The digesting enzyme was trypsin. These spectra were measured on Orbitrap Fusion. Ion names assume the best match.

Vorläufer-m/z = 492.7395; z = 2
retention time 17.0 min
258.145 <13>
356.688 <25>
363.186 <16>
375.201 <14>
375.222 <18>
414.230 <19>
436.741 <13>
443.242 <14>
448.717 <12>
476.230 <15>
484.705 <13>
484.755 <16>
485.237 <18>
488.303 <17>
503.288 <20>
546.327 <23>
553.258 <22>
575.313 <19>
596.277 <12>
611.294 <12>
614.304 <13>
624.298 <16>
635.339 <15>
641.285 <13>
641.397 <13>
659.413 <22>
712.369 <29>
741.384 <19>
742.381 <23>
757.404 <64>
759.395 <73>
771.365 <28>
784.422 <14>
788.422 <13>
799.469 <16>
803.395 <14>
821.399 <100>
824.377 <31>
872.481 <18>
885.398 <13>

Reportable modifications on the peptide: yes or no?
Yes. Modification list: oxidation on M4.

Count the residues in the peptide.
8 residues long.

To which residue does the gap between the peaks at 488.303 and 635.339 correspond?
The spacing comes out at 147.036. That corresponds to methionine (M) with oxidation, residue mass 147.035.

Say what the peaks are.
y3 +VEK: 375.222
y4 +L: 488.303
y5 +M[Oxidation]: 635.339
y7 +GE: 821.399
y2-18: 258.145
y7-64: 757.404
y7-18: 803.395

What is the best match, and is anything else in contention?
- YGEM[Oxidation]LVEK, probability 99%

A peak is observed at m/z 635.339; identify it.
m/z 635.339, ion y5, the last 5 residues (MLVEK), charge 1+.

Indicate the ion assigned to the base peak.
m/z 821.399 = y7; the last 7 residues (GEMLVEK), charge 1+.

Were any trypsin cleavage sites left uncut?
Zero.

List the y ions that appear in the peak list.
y3, y4, y5 and y7.